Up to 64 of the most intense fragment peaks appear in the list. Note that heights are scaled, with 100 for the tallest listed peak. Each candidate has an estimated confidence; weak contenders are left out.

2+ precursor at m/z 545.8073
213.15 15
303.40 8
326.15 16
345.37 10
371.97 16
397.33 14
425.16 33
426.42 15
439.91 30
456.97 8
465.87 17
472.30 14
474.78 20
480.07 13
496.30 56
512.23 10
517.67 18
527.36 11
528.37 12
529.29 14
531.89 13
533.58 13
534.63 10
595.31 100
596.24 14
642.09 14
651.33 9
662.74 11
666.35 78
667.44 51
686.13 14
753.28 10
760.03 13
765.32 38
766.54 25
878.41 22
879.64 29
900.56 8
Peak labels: [(595.31, "y4"), (666.35, "y5 +A"), (765.32, "y6 +V"), (878.41, "y7 +L"), (439.91, "y7^2+"), (213.15, "b2 +VL"), (326.15, "b3 +L"), (425.16, "b4 +V"), (496.30, "b5 +A"), (753.28, "b7 +PC(+57.02)"), (480.07, "y3-H2O"), (596.24, "y4 isotope")]
Proposed sequence: VLLVAPC(+57.02)YR [99%]
Modifications: carbamidomethylation on C7
Theoretical neutral mass: 1089.6005 Da
Intensity explained: 52%
Taxon: Oryza sativa
Observed mass: 1089.600 Da

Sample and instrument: Sample organism: Oryza sativa. Experimental condition: material: undifferentiated cultured cells; extract: tryptic digest. Cleavage enzyme: trypsin. The instrument was LTQ Orbitrap. Expect fragment mass errors of up to 0.5 m/z.